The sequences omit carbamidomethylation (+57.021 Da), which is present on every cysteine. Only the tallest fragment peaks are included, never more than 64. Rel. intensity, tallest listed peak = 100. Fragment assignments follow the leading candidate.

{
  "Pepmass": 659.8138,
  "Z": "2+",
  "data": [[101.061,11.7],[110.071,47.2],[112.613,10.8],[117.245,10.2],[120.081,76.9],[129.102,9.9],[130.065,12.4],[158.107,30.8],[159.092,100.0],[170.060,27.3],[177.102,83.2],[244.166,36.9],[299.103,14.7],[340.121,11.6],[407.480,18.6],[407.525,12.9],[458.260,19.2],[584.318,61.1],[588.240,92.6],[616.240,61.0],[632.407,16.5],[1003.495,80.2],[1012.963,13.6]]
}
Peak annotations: 244.166 y2 +PK | 584.318 y5 +PGW | 1003.495 y9 | 588.240 b5 | 129.102 y1-H2O | 120.081 immonium F | 159.092 immonium W
Likeliest peptide: WENGTFPGWPK
Assignment confidence: 90%
Modifications: none; Chemical formula: C64H83N15O16; Explained intensity: 53%; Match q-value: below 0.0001; Neutral mass: 1317.613 Da; Order not fixed by the main ion series: W1-E2, N3-T5, P7-W9, P10-K11

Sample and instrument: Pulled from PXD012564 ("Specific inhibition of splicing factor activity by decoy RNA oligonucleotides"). The sample was sourced from Homo sapiens. Conditions of this sample: strain: HEK293; material: nuclear extract; extract: biotinylated RNA oligonucleotide pull-down. Proteins were subjected to digestion with trypsin. Acquisition was done on Q Exactive. These are deconvoluted peaks, so an ion of higher charge, the precursor included, can appear at its 1+ m/z.